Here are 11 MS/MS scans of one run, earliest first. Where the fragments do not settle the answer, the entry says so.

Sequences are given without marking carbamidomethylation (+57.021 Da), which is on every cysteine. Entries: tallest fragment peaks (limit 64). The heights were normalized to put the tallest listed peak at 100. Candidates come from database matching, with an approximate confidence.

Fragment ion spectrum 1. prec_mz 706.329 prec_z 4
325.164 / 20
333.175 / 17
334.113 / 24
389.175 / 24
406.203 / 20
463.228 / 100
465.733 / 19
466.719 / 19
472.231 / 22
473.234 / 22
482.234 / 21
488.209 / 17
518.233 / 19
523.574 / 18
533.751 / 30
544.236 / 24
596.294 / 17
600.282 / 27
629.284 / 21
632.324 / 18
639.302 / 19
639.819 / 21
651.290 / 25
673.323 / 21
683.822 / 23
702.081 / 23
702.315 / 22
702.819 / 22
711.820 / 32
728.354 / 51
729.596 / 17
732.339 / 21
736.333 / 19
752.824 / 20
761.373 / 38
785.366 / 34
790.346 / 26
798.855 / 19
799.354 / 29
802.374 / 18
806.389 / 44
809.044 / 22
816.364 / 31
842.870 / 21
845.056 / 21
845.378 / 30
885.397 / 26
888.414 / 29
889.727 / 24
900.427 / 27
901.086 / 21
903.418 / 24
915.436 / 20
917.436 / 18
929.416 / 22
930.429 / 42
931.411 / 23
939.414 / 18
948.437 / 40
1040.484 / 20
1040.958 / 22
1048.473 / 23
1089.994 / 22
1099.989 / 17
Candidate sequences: {"SGQSSRGERHGSSSGSSSRYGQHGSGSR": "good"}
Share of listed intensity explained: 37%
Cleavages seen: 10 of 27
Peak labels: y5 (463.228) | y7 (728.354) | y9-18 (930.429) | y9 (948.437) | y8 (785.366) | y14^2 (711.820) | b17^2 (816.364) | y16^2 iso1 (799.354) | y6 (600.282) | y16-17^2 (790.346) | y4-17 (389.175) | y9-17 (931.411) | y14-18^2 (702.819) | b19-17^2 (929.416) | b9^2 (473.234) | y4 (406.203) | y16^2 (798.855) | y19^2 (939.414) | y11^2 (596.294)

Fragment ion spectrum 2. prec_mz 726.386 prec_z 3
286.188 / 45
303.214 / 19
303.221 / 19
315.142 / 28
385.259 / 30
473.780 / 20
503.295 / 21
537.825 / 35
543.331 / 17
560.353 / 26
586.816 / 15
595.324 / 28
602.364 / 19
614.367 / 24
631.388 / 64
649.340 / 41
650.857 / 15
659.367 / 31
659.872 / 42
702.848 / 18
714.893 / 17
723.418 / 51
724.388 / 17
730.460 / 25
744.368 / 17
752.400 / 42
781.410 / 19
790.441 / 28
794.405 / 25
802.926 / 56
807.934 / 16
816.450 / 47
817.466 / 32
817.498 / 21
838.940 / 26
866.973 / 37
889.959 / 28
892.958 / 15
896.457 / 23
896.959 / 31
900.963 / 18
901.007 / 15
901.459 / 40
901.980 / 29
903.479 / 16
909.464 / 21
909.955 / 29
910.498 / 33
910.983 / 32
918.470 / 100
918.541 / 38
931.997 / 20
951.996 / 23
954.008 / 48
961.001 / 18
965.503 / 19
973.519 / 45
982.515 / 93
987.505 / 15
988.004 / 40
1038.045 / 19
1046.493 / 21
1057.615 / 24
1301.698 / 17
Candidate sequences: {"NVGSSTGEKNERTSVAGTVRK": "firm"}
Share of listed intensity explained: 46%
Cleavages seen: 14 of 20
Peak labels: y19^2 (982.515) | y6 (631.388) | y13^2 (723.418) | y18^2 (954.008) | y15^2 (816.450) | y2-17 (286.188) | y19-18^2 (973.519) | y12^2 iso1 (659.872) | y9 (918.541) | y16^2 (866.973) | y10^2 (537.825) | y17^2 (910.498) | y12^2 (659.367) | y3-17 (385.259) | y17-17^2 (901.980) | y5 (560.353) | y7 (730.460) | y10-17 (1057.615) | y6-17 (614.367) | y8 (817.498) | y2 (303.214) | y5-17 (543.331) | y13-17^2 (714.893) | y15-17^2 (807.934) | y12-17^2 (650.857)

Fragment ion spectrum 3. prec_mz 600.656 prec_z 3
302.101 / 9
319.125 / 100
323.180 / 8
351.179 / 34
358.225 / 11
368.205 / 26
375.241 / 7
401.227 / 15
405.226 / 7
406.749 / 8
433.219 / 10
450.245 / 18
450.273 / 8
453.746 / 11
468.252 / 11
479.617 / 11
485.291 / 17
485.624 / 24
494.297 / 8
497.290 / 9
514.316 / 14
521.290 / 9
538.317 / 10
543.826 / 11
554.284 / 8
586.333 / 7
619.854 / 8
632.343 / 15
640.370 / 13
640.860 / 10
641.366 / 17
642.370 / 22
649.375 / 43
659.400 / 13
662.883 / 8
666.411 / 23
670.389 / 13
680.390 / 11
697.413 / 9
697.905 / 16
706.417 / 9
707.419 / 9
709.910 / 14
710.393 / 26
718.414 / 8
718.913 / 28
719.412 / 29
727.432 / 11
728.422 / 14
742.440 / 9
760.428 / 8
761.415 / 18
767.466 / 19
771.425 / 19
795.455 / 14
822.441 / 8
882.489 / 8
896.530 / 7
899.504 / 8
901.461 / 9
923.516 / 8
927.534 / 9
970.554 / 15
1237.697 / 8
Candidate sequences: {"CWPNRVAKEQISRR": "good"}
Share of listed intensity explained: 38%
Cleavages seen: 4 of 13
Peak labels: a2 (319.125) | y12-17^2 iso1 (719.412) | y12-17^2 (718.913) | internal PNR (368.205) | y5-17 (642.370) | y6-17 (771.425) | y8-18^2 (485.291) | y8-17 (970.554) | y3-17 (401.227) | y4-17 (514.316) | y5 (659.400) | y11-17^2 (670.389) | y9^2 (543.826) | y12^2 (727.432) | y12-18^2 (718.414) | y8^2 (494.297) | internal WPNR (554.284) | y7-17 (899.504)

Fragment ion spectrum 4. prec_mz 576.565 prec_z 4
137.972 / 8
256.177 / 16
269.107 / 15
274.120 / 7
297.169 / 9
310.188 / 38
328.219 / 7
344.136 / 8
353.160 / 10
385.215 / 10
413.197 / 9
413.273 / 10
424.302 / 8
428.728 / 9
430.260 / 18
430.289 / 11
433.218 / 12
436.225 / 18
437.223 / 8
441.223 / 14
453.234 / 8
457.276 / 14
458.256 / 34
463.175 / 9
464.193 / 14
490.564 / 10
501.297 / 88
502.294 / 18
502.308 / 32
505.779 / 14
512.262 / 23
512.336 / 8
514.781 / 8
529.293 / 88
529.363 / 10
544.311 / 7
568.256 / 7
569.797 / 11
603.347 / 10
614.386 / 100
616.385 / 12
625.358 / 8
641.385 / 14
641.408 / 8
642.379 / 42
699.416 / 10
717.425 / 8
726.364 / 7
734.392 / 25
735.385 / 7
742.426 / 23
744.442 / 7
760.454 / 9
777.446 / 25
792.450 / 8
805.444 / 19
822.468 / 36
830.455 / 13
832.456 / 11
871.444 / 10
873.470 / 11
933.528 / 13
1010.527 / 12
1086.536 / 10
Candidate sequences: {"VRAMAIYKQSQHMTEVVRR": "firm"}
Share of listed intensity explained: 57%
Cleavages seen: 9 of 18
Peak labels: a6 (614.386) | b5 (529.293) | a5 (501.297) | b6 (642.379) | b3-17 (310.188) | b4 (458.256) | a7 (777.446) | b5-17 (512.262) | y6-17 (742.426) | b7 (805.444) | a4 (430.260) | b2 (256.177) | b4-17 (441.223) | b8 (933.528) | y8-17 (1010.527) | y3 (430.289) | y7-17 (873.470) | y9-17^2 (569.797) | y4 (529.363) | internal SQH (353.160) | b6-17 (625.358) | y4-17 (512.336) | y18^3 (735.385)

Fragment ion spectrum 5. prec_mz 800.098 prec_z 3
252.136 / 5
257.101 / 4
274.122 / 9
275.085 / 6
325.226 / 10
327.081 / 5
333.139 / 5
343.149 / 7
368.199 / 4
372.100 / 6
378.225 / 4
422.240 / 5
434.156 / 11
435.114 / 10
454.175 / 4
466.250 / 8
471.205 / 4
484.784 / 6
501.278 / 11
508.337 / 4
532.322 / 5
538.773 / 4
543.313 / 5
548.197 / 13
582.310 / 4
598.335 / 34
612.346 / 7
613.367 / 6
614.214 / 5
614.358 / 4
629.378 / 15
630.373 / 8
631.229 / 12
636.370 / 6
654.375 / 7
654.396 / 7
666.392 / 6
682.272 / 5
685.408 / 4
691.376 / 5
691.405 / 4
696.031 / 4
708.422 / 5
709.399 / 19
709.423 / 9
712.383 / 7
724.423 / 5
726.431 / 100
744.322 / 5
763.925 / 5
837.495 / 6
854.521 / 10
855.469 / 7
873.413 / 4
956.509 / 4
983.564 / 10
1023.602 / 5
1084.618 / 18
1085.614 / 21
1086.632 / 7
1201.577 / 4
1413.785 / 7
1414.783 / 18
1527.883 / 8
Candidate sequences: {"LCCNPVKLSEITEKPPRTQK": "firm"}
Share of listed intensity explained: 52%
Cleavages seen: 13 of 19
Peak labels: y6 (726.431) | y9 iso1 (1085.614) | y6-17 (709.399) | y9 (1084.618) | y5 (629.378) | b4 (548.197) | b3 (434.156) | internal PVK (325.226) | y7 (854.521) | internal CCN (435.114) | y8 (983.564) | b2 (274.122) | y5-17 (612.346) | y12 (1413.785) | internal CN (275.085) | y7-17 (837.495) | y4 (532.322) | b6 (744.322) | y6-18 (708.422) | y13^2 (763.925) | internal CNPV (471.205) | b10 (1201.577)

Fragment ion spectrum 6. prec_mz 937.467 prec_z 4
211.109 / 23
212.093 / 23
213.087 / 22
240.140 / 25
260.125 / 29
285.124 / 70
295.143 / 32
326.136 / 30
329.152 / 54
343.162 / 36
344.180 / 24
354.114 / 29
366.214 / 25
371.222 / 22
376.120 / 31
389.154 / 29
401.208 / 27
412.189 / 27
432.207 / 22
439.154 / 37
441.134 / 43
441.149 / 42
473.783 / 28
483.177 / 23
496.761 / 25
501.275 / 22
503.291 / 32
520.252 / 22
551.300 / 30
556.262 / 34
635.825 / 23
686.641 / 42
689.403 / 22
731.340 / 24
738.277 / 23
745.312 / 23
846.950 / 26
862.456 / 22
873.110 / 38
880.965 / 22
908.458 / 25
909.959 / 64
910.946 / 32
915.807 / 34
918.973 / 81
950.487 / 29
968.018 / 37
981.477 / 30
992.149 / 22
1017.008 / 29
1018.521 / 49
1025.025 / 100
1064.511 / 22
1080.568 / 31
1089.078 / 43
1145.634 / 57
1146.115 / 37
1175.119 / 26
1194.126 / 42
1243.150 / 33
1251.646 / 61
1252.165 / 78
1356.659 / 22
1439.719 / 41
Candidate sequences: {"NVESIAEQMENPDLKNVGSSTGEKNERTSVAGTVR": "tentative"}
Peak labels: y20^2 (1025.025) | y18-17^2 (909.959) | y24^2 (1251.646) | y22^2 (1145.634) | y21^2 (1089.078) | y23-18^2 (1194.126) | y19^2 (968.018) | b3 (343.162) | y26^3 (915.807) | y24-17^2 (1243.150) | y5 (503.291) | y21-17^2 (1080.568) | b3-17 (326.136) | internal EQM (389.154) | y9^2 (473.783) | internal ESIA (401.208) | b4-18 (412.189) | y7 (689.403) | y17-18^2 (880.965)

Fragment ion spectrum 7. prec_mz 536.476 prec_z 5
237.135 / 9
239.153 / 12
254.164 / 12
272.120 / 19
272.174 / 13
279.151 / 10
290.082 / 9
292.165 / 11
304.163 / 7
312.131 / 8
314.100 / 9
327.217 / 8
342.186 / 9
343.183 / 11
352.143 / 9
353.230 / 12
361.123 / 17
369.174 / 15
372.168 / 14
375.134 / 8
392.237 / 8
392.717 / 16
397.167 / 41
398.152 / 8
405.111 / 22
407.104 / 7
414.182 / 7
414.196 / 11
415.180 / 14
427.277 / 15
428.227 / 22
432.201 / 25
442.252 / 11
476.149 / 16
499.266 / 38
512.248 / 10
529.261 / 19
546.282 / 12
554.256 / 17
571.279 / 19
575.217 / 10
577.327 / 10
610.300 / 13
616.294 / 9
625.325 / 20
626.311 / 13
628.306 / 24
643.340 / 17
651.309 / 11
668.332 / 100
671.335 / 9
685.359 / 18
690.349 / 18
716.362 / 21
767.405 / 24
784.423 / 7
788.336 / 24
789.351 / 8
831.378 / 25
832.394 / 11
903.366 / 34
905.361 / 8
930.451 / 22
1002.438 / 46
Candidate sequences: {"YKVDCEAVRGDIFNQVVPRCPR": "good"}
Share of listed intensity explained: 36%
Cleavages seen: 6 of 21
Peak labels: y5-17 (668.332) | y3 (432.201) | y6-17 (767.405) | internal DCE (405.111) | internal VRGD (428.227) | y4-17 (571.279) | y5 (685.359) | internal DCEA (476.149) | y6^2 (392.717) | y3-17 (415.180) | y2 (272.174) | internal VPR (353.230) | y2-18 (254.164) | y5^2 (343.183) | y7^2 (442.252) | y3-18 (414.196) | b2 (292.165) | internal VDC (375.134) | internal AVR (327.217) | y6 (784.423)

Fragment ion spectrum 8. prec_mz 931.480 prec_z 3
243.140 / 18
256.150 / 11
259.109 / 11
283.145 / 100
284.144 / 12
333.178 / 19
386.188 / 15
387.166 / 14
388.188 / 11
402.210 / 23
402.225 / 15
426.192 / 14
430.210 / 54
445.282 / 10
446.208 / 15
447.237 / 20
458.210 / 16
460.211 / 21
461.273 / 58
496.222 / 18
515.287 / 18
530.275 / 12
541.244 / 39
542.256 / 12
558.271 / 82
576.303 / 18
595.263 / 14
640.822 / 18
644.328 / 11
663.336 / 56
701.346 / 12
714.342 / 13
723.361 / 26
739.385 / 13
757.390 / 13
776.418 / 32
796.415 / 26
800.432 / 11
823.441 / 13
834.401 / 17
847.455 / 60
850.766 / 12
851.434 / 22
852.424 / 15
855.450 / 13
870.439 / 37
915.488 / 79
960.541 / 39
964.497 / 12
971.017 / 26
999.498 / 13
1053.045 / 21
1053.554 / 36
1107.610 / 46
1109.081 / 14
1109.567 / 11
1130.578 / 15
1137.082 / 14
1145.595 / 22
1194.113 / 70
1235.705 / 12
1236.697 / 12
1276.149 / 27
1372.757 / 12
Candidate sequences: {"EIYPGQFQPSLCHKFIALSDKEGK": "firm"}
Share of listed intensity explained: 58%
Cleavages seen: 16 of 23
Peak labels: internal PGQFQ (558.271) | y16^2 (915.488) | y21^2 (1194.113) | y8 (847.455) | y4 (461.273) | y6 (663.336) | internal PGQF (430.210) | y10 (1107.610) | y9 (960.541) | y18^2 iso1 (1053.554) | y7 (776.418) | y21^3 (796.415) | internal PSLCHK (723.361) | y20^2 (1145.595) | y18^2 (1053.045) | y3 (333.178) | y5 (576.303) | b14-18^2 (834.401) | internal PSLC (458.210) | internal YPGQ (446.208) | b19^2 (1109.081) | internal CHK (426.192) | y20-17^2 (1137.082) | y14^2 (823.441) | y11 (1235.705) | b5-18 (542.256) | y22^3 (850.766) | y12 (1372.757) | b3-18 (388.188) | internal FIAL (445.282)

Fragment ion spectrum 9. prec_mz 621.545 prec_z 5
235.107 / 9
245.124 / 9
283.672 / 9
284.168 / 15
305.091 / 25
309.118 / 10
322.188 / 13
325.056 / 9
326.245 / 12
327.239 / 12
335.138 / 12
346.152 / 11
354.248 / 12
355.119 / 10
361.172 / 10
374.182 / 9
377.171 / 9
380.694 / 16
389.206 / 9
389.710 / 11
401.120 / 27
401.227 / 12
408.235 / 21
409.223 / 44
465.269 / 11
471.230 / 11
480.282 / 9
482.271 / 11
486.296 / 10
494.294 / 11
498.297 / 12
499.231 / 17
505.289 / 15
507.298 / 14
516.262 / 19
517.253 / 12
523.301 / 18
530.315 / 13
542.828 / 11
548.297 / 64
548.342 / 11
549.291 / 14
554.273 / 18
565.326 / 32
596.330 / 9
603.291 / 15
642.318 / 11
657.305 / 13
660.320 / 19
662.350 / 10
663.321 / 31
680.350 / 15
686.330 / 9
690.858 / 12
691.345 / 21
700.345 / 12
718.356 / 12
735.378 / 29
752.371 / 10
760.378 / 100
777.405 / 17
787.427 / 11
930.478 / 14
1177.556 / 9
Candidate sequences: {"LLQECKKIIVLTGAGVSVSCGIPDFRSR": "tentative"}
Peak labels: y6-17 (760.378) | y4-17 (548.297) | y4 (565.326) | y5-17 (663.321) | internal SCG (305.091) | internal PDFR (516.262) | y9^2 (554.273) | y6 (777.405) | y6-17^2 (380.694) | internal PDFRS (603.291) | y5 (680.350) | b8^2 (507.298) | y8-17 (930.478) | internal CKKI (530.315) | a3 (327.239) | b8-18^2 (498.297) | internal IIV (326.245) | y3-17 (401.227) | y10-17 (1177.556) | y2-17 (245.124) | y6^2 (389.206)

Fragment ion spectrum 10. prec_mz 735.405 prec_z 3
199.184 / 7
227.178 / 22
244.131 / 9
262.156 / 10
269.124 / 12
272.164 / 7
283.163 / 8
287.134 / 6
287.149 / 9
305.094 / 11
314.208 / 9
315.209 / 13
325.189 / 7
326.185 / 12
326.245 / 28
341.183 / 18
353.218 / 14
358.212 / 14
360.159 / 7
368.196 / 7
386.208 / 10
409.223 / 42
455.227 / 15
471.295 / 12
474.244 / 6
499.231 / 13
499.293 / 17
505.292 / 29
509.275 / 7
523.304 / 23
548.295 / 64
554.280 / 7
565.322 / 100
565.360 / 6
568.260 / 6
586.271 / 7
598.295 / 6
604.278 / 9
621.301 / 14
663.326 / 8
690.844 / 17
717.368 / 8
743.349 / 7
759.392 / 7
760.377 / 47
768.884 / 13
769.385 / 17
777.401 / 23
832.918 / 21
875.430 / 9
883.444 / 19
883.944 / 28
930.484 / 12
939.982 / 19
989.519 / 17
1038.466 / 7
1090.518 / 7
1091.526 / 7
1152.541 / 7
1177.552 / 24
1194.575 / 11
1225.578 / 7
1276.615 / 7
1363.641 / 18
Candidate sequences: {"IIVLTGAGVSVSCGIPDFRSR": "firm"}
Share of listed intensity explained: 62%
Cleavages seen: 11 of 20
Peak labels: y4 (565.322) | y4-17 (548.295) | y6-17 (760.377) | b3 (326.245) | y17^2 iso1 (883.944) | y10-17 (1177.552) | y6 (777.401) | b2 (227.178) | y16^2 (832.918) | y17^2 (883.444) | y18^2 (939.982) | y12-17 (1363.641) | y14^2 iso1 (769.385) | y19^2 (989.519) | y12^2 (690.844) | y14^2 (768.884) | y8-17 (930.484) | y10 (1194.575) | internal SCG (305.094) | y2 (262.156) | internal GVS (244.131) | internal VLT (314.208) | y4^2 (283.163) | y5-17 (663.326) | a2 (199.184) | y9-17 (1090.518) | y9-17 iso1 (1091.526) | y9^2 (554.280) | y6-18 (759.392) | internal LTG (272.164) | y11-17 (1276.615) | internal PDF (360.159) | internal TGAG (287.134)

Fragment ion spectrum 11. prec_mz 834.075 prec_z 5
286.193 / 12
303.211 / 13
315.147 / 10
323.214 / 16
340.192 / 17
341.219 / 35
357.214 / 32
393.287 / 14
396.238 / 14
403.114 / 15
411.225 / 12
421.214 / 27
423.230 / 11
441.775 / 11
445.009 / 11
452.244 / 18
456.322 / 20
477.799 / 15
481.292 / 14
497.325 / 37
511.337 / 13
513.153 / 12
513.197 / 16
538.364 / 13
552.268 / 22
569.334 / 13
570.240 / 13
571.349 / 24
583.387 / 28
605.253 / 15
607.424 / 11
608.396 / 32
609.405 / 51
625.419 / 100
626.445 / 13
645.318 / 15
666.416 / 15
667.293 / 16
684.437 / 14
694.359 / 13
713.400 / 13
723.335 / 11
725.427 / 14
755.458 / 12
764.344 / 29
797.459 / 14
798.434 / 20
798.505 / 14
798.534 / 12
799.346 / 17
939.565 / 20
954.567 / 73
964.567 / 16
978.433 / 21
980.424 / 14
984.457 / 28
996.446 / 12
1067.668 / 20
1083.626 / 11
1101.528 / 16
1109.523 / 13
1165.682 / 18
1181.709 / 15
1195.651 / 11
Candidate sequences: {"TILKDLLPETIPPPELDDMTLWQIVINILSEPPKRK": "good"}
Share of listed intensity explained: 41%
Cleavages seen: 9 of 35
Peak labels: y5 (625.419) | y8 (954.567) | internal QIV (341.219) | y5-17 (608.396) | internal LKD (357.214) | internal PPPE (421.214) | b5 (571.349) | internal PPELD (552.268) | b4 (456.322) | y9 (1067.668) | internal LPE (340.192) | b6-18 (666.416) | y10 (1181.709) | y8^2 (477.799) | b6 (684.437) | y4-17 (511.337) | y2 (303.211) | y2-17 (286.193) | y18^2 (1083.626)

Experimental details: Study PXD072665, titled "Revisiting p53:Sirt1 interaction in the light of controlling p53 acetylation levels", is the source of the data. This sample is of Homo sapiens origin. Enzymatic digestion was performed using trypsin.